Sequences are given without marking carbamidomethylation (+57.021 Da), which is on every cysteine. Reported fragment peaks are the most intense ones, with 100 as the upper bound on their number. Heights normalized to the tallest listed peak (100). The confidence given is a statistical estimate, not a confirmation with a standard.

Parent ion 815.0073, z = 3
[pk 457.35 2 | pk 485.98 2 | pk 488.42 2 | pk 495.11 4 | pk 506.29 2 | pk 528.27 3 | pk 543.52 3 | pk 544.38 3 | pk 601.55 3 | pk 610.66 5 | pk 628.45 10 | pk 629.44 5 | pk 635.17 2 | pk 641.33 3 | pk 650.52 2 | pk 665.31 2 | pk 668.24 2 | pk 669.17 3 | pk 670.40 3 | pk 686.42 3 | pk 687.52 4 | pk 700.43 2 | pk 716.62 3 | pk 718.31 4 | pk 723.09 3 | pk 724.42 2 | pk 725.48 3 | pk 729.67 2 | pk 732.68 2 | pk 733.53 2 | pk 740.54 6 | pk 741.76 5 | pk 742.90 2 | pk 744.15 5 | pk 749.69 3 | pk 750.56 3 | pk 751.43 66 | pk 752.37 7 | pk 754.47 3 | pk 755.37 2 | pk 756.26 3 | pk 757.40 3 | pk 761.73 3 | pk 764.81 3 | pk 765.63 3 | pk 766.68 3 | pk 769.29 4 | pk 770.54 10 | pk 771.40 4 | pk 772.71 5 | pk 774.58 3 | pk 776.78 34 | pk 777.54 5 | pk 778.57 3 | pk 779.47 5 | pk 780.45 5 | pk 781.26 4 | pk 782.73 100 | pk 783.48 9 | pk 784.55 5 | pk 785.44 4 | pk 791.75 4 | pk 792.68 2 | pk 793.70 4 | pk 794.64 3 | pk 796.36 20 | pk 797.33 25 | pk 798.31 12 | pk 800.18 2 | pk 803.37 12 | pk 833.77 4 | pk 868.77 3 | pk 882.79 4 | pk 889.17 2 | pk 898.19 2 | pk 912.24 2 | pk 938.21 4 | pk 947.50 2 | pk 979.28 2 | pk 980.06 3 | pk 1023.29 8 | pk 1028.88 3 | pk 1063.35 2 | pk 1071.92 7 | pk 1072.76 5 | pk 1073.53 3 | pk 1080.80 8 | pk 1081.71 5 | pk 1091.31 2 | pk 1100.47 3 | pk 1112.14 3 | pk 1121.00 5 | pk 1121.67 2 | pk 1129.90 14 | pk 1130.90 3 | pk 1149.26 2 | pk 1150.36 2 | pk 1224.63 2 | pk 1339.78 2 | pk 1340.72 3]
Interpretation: GKDSYETSQLDDQSAETHS(ph)HK - 55% or GKDSYETSQLDDQSAET(ph)HSHK - 30% or GKDSYETSQLDDQS(ph)AETHSHK - 10%
The peaks do not settle the modification site.
From protein: Osteopontin (SPP1, P10451)
Fragment matches (top candidate): y19^2 1129.90 | y20^3 796.36 | b11 1224.63 | b19^2 or y19-H3PO4^2 1080.80 | parent-H3PO4^3 782.73

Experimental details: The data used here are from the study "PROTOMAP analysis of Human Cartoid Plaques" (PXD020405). Organism of origin: Homo sapiens. Sample details: material: carotid atherosclerotic plaque tissue; clinical group: carotid atherosclerosis; method: SDS-PAGE in-gel tryptic digest, label-free LC-MS/MS; fraction: gel band 10. The digestion used trypsin. Note that fragmentation was by CID. Expect fragment mass errors of up to 0.5 m/z.